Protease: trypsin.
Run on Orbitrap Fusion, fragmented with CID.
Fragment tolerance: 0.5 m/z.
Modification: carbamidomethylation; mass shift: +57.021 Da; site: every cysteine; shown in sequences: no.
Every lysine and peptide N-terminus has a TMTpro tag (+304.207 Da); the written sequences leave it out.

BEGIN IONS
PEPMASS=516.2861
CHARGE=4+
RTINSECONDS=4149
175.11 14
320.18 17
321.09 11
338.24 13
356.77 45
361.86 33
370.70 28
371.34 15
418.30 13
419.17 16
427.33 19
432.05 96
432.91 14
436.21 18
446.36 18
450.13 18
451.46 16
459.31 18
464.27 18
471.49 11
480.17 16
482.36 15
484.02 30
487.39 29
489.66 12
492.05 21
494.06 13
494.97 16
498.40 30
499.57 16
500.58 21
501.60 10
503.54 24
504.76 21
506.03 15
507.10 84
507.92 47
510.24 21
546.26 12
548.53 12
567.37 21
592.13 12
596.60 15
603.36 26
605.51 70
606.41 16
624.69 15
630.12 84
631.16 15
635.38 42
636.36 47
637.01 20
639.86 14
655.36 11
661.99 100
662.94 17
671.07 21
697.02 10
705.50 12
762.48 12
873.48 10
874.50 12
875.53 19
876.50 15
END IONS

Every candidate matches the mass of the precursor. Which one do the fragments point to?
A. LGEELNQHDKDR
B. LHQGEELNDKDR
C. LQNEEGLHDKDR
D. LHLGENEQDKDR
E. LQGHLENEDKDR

Selected: E, LQGHLENEDKDR. Matched b and y ions: 9 for A, 12 for B, 12 for C, 11 for D and 18 for E.

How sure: 99%
Peak assignments:
* 175.11 = y1+
* 361.86 = y3++
* 370.70 = b4++
* 418.30 = b1+
* 427.33 = b5++
* 492.05 = b6++
* 546.26 = b2+
* 603.36 = b3+
* 605.51 = y7++
* 630.12 = b11+++
* 661.99 = y8++
* 671.07 = b9++